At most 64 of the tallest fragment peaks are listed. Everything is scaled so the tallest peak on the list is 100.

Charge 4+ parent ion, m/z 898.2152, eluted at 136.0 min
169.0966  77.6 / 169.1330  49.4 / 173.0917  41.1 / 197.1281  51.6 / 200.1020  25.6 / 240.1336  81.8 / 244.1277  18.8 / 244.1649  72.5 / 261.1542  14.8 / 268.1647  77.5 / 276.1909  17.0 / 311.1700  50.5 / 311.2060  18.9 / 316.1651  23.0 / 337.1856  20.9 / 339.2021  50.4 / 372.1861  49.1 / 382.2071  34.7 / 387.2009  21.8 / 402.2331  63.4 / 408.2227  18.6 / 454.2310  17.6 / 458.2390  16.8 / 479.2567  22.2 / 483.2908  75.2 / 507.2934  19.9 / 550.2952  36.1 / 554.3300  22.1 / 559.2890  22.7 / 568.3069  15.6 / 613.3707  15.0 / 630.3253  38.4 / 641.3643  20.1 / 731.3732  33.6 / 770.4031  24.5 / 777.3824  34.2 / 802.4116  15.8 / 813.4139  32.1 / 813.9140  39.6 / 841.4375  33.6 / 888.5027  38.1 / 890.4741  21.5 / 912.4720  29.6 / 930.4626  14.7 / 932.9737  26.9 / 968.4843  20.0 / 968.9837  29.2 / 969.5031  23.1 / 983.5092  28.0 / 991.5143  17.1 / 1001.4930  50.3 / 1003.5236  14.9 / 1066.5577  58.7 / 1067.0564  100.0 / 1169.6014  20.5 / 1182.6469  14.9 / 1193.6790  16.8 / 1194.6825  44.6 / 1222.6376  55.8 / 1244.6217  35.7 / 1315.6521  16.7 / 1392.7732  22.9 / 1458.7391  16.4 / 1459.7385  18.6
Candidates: unassigned
Precursor neutral mass: 3588.832 Da

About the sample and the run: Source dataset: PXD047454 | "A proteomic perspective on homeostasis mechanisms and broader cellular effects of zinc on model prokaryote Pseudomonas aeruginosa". The sample is from Pseudomonas aeruginosa PAO1. Proteomic study of how zinc availability affects Pseudomonas aeruginosa, comparing cultures grown in M9 minimal medium with or without 14.2 µM added Zn2+. Strain MPAO1 and a cntM knockout unable to make the zinc-complexing metabolite pseudopaline were used, with biological triplicates analysed by both DDA and DIA. Conditions of this sample: material: cells; medium: M9 minimal medium; time: 16 h (mid-log phase). Protease: trypsin. Measured on Q Exactive.